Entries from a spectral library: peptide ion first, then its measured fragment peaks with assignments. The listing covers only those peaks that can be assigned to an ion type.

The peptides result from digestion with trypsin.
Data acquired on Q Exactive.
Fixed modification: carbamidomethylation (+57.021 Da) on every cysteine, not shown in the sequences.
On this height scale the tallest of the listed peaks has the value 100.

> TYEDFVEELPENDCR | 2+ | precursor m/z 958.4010
  237.124 (40) = a2
  265.118 (13) = b2
  335.150 (20) = y2
  509.193 (11) = b4
  790.314 (100) = y6
  903.393 (15) = y7
  1032.441 (19) = y8
  1161.490 (45) = y9
  1260.568 (16) = y10
Reliability: 99%